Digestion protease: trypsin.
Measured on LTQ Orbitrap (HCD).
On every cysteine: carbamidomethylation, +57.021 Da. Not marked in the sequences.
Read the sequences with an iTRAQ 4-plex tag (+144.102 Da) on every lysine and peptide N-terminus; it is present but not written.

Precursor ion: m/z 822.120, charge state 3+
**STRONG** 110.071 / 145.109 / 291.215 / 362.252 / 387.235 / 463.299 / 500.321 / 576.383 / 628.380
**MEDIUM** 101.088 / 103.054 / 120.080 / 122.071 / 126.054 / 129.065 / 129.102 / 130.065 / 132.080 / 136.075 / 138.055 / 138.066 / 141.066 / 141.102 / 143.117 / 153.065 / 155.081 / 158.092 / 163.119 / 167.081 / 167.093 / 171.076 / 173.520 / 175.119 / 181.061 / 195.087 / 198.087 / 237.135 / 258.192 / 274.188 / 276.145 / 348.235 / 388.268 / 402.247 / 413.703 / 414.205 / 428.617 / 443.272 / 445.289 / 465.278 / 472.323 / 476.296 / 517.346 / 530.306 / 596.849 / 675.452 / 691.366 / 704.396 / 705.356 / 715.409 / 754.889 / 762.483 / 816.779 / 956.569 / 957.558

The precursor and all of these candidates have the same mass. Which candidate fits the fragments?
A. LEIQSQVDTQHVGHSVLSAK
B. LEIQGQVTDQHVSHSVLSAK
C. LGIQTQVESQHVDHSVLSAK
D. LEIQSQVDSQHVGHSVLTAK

Select D (LEIQSQVDSQHVGHSVLTAK). Compare the matched b and y ions: 9 for A, 7 for B, 4 for C and 16 for D.

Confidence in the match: 0.99
Annotated peaks: 291.215: y1, 362.252: y2, 463.299: y3, 576.383: y4, 675.452: y5, 762.483: y6, 956.569: y8, 596.849: y10^2+, 704.396: y12^2+, 258.192: b1, 387.235: b2, 500.321: b3, 628.380: b4, 715.409: b5, 705.356: b11^2+, 754.889: b12^2+, 274.188: y1-17, 445.289: y3-18, 472.323: a3, 167.093: internal GH-28, 195.087: internal GH, 237.135: internal HV, 110.071: immonium H, 145.109: cleaved tag